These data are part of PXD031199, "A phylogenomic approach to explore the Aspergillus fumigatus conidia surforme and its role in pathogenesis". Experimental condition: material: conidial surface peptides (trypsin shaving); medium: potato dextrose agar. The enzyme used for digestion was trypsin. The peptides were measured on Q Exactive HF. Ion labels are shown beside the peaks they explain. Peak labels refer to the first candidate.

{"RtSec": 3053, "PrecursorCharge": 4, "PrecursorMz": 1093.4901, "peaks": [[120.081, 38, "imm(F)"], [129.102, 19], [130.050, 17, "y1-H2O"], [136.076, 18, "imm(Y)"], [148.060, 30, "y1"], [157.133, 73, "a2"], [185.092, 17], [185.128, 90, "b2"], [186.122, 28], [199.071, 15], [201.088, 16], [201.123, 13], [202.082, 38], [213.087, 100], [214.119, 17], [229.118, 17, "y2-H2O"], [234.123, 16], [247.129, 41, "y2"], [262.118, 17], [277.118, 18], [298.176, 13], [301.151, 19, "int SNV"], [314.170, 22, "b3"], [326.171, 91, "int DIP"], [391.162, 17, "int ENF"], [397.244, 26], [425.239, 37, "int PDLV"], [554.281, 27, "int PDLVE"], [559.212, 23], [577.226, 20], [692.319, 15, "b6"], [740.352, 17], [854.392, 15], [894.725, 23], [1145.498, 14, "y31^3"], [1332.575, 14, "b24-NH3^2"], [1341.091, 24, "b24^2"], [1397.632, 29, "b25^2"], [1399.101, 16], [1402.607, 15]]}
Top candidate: LAESYQNMQKQAGAEGKKDEDEDDIPDLVEGENFESNVE, probability 0.60 or other, probability 0.40